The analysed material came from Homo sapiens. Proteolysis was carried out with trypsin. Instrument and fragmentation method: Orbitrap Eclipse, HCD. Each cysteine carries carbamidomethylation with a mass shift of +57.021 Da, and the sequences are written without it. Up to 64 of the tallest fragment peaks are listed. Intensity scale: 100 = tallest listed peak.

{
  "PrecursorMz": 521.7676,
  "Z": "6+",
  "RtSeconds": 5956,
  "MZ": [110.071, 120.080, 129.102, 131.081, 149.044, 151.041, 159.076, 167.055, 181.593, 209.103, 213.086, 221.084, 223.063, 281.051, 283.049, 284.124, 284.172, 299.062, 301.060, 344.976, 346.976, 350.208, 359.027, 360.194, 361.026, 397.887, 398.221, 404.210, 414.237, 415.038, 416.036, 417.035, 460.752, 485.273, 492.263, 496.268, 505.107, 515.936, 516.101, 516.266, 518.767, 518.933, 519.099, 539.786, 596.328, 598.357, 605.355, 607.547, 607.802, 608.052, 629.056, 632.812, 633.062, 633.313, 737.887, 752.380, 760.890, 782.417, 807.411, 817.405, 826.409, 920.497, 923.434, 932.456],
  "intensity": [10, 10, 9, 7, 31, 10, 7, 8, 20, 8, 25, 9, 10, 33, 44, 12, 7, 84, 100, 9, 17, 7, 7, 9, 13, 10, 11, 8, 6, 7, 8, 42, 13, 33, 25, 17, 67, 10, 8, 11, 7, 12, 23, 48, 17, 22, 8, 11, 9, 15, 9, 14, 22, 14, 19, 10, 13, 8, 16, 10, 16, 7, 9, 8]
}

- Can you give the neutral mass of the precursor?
  3124.562 Da. Working: subtract the proton mass 1.00728 from the m/z, then multiply by 6.

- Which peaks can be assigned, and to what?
  539.79 y_10++, 485.27 b_5+, 492.26 y_4+, 519.10 prec-NH3^6 iso1, 598.36 b_6+, 737.89 y_14++, 596.33 b_12++, 496.27 y_9++, 826.41 b_16++, 807.41 y_7+, 460.75 y_8++, 760.89 b_15++, 518.93 prec-NH3^6, 284.12 int(PN(+0.98)A), 398.22 b_8-H2O++, 110.07 Imm-H, 397.89 b_12+++, 817.41 b_16-H2O++, 752.38 b_15-NH3++, 129.10 y_1-H2O+, 360.19 y_10+++, 605.36 y_5+, 932.46 b_18++, 404.21 y_7++, 350.21 b_7++, 284.17 y_2+, 518.77 prec-H2O^6, 920.50 y_8+, 414.24 b_4+

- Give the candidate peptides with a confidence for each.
  KVADALTNAVAHVDDMPN(+0.98)ALSALSDLHAHK 0.95